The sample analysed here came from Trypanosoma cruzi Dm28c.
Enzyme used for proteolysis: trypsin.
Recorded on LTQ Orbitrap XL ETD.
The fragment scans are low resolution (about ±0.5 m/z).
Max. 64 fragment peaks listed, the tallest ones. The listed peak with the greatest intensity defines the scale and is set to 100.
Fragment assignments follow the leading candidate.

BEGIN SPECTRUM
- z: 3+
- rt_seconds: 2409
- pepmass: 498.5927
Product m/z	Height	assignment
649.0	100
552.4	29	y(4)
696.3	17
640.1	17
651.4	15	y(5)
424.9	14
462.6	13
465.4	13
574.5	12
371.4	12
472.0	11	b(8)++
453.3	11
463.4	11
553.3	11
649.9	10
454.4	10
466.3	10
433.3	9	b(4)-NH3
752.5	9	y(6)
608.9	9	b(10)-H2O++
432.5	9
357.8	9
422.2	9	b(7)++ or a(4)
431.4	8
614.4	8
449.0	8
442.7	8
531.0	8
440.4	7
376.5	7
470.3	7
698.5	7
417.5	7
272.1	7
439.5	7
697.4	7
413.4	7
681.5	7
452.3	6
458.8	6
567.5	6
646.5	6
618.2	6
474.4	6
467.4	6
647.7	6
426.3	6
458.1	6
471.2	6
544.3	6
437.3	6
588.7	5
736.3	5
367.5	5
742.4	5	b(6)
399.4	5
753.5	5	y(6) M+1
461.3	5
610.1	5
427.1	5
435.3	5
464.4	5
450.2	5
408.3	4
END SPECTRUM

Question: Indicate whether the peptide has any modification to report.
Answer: No, none to report.

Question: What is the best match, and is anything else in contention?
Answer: LAHQEYTVYELK
ID confidence: 99%

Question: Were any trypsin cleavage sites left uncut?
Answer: Missed sites: 0.

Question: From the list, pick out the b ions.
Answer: b6 and b8.